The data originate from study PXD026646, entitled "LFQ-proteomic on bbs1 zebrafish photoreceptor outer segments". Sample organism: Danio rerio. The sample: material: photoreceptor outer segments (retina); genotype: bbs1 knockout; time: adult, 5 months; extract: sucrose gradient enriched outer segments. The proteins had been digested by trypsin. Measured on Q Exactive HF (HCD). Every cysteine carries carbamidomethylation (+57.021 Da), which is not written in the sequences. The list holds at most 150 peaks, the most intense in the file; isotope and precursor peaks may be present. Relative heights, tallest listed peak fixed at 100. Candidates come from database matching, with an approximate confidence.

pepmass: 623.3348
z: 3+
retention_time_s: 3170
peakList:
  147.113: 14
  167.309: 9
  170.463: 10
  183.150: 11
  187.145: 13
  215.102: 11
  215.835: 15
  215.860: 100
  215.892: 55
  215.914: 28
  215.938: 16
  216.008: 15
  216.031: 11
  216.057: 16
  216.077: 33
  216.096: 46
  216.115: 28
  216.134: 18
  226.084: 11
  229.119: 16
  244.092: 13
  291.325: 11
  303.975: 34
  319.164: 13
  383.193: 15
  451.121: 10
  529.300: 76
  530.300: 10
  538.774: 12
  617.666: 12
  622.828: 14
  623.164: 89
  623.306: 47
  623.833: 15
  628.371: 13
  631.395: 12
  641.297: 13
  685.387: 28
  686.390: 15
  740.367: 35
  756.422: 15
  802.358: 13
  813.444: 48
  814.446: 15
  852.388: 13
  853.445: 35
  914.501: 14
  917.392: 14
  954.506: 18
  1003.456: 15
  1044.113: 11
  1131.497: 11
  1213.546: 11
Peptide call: GSQRPDVLTTGAGVPIGDK (almost certain)
Modifications: none; Chemical formula: C79H134N24O28; Theoretical neutral mass: 1866.9799 Da; Precursor mass error: +1.4 ppm; Source protein: Catalase (cat, Q9PT92); Location: 20-38; Protein's organism: Danio rerio; Order not fixed by the main ion series: G1-D6, P15-I16, G17-D18
Fragment assignments: 147.113: y1 | 319.164: y3 | 529.300: y5 | 628.371: y6 | 685.387: y7 | 756.422: y8 | 813.444: y9 | 914.501: y10 | 641.297: b6 | 740.367: b7 | 853.445: b8 | 954.506: b9 | 617.666: prec-NH3+++ | 383.193: internal PIGD | 530.300: y5 iso1 | 686.390: y7 iso1 | 814.446: y9 iso1